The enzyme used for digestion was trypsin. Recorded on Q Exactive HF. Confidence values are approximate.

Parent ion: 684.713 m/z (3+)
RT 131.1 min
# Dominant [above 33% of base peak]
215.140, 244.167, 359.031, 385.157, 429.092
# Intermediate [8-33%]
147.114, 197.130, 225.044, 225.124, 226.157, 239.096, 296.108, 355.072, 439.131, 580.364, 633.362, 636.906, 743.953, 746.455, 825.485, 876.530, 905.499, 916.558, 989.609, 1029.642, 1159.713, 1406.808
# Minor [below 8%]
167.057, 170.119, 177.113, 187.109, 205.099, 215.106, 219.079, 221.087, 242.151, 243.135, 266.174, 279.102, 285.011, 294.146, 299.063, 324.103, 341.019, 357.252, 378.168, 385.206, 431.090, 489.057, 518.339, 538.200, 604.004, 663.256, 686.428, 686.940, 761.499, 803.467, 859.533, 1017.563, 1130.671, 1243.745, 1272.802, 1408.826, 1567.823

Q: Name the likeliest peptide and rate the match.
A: EIC[+57.0215]YDVLGLLDKYLIPK
Chance of being right: 0.99
Lower-ranked matches: n/a

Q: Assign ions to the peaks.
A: y2 = 244.17; a2 = 215.14; b3-H2O = 385.16; C[+57.0215]YD internal = 439.13; y2-H2O = 226.16; y10 = 1159.71; y13++ = 743.95; y14++ = 825.49; y11++ = 636.91; y15++ = 905.50; y1 = 147.11; b2-H2O = 225.12; y10++ = 580.36; y8 = 989.61; y7 = 876.53; YDV internal = 378.17; y11 = 1272.80; y3 = 357.25; y15+++ = 604.00; KYLI internal = 518.34; b2 = 243.14; C[+57.0215]YDV internal = 538.20; b5-H2O = 663.26; y6 = 761.50